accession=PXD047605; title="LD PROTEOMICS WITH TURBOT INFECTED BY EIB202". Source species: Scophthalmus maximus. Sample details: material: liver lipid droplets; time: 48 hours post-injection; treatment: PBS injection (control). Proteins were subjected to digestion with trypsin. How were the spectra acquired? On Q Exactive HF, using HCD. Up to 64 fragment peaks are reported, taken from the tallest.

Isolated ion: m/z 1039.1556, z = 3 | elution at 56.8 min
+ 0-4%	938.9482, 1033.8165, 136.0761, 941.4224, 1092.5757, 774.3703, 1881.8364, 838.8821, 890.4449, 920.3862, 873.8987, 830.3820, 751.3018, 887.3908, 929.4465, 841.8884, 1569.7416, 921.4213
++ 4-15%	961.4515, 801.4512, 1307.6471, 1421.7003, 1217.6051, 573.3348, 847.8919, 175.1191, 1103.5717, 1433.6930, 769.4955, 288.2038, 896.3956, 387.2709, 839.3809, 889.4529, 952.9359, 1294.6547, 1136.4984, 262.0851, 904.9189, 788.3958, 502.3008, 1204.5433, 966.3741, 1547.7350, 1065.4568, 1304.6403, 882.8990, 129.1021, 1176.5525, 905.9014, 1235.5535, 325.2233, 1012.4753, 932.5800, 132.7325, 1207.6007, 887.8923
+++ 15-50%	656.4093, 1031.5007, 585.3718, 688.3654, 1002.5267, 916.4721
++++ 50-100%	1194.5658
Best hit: KPVFSNDTITNSENM[+15.9949]NIYDDIDADVLR 99%
Modifications: oxidation on M15
Formula: C132H207N35O50S
Matched intensity: 69%
Bond coverage: 21 of 26
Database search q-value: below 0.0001
Observed mass: 3114.445 Da
Labelled peaks:
136.0761	imm(Y)
175.1191	y1
262.0851	NM[+15.9949] internal
288.2038	y2
325.2233	b3
387.2709	y3
502.3008	y4
573.3348	y5
688.3654	y6
774.3703	b14++
788.3958	b7
801.4512	y7
838.8821	b15-H2O++
839.3809	b15-NH3++
841.8884	y14++
847.8919	b15++
889.4529	b8
896.3956	b16-NH3++
904.9189	b16++
916.4721	y8
941.4224	y16-NH3++
952.9359	b17-NH3++
961.4515	b17++
1002.5267	b9
1031.5007	y9
1103.5717	b10
1176.5525	y10-H2O
1194.5658	y10
1217.6051	b11
1304.6403	b12
1307.6471	y11
1421.7003	y12
1433.6930	b13
1547.7350	b14
1881.8364	y16-NH3